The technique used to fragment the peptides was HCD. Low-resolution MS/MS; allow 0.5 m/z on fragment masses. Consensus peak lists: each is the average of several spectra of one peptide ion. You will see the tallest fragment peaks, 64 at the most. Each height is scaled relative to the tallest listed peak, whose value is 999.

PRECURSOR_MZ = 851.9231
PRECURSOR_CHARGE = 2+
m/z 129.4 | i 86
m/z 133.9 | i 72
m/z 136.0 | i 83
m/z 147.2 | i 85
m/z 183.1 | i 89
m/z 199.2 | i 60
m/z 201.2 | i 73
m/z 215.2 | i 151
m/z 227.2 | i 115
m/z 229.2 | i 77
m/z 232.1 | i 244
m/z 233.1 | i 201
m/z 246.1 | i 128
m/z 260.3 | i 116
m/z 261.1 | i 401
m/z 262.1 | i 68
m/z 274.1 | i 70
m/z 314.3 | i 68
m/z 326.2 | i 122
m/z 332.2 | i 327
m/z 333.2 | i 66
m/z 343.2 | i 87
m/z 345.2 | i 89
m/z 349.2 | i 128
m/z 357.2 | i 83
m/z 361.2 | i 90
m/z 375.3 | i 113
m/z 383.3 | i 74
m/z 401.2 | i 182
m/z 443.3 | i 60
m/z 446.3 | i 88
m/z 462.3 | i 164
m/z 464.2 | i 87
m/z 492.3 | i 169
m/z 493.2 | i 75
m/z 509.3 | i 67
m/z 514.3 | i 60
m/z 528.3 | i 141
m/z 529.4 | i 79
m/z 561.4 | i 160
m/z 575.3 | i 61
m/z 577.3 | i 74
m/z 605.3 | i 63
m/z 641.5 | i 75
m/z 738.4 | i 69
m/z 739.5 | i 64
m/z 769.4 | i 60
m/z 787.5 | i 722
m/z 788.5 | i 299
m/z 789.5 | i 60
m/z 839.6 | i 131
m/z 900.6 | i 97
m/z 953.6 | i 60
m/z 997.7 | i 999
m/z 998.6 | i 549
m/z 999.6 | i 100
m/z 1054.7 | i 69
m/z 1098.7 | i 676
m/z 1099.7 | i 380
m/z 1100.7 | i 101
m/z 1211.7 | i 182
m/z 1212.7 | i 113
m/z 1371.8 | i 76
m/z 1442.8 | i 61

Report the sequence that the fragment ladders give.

The precursor is at m/z 851.9231, its charge is 2+, and its neutral mass is 1701.832 Da.

y ions read from the C-terminal end; the starting point is water plus a proton (19.018):
y1 147.2: +128.2 = K/Q
y2 260.3: +113.1 = L/I
y3 375.3: +115.0 = D
y4 462.3: +87.0 = S
y5 561.4: +99.1 = V
y7 787.5: +226.1 = a gap, perhaps E + P, or L/I + L/I
y8 900.6: +113.1 = L/I
y9 997.7: +97.1 = P
y10 1098.7: +101.0 = T
y11 1211.7: +113.0 = L/I
y ion 1371.8: +160.1 = a gap, perhaps C + G
y ion 1442.8: +71.0 = A
Last y -> MH+ (whole peptide): 260.0 = a gap, perhaps E + M, or F + L/I, or L/I + M(+15.99), or P + Y

b series, N-terminal residue first, counted from a proton (1.007):
b2 261.1: +260.1 = a gap, perhaps E + M, or F + L/I, or L/I + M(+15.99), or P + Y
b3 332.2: +71.1 = A
b ion 492.3: +160.1 = a gap, perhaps C + G
b ion 605.3: +113.0 = L/I

Sequence with mass gaps: <260.1>A<160.1>LTPL<226.1>VSDL(K/Q). L stands for leucine or isoleucine, which have the same mass.

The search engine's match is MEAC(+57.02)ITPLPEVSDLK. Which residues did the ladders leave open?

ME accounts for the 260.1 gap (calc. 260.083).
C(+57.02) accounts for the 160.1 gap (calc. 160.031).
PE accounts for the 226.1 gap (calc. 226.095).
Its calculated mass is 1701.832 Da, and the precursor gives 1701.832.

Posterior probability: 99%
Fragment annotation:
m/z 147.2: y1
m/z 260.3: y2
m/z 375.3: y3
m/z 462.3: y4
m/z 561.4: y5
m/z 787.5: y7
m/z 900.6: y8
m/z 997.7: y9
m/z 1098.7: y10
m/z 1211.7: y11
m/z 1371.8: y12
m/z 1442.8: y13
m/z 261.1: b2
m/z 332.2: b3
m/z 492.3: b4
m/z 605.3: b5
m/z 357.2: y3-18
m/z 769.4: y7-18
m/z 314.3: b3-18
m/z 464.2: a4
m/z 577.3: a5
m/z 493.2: b4 isotope
m/z 788.5: y7 isotope
m/z 998.6: y9 isotope
m/z 1099.7: y10 isotope
m/z 1212.7: y11 isotope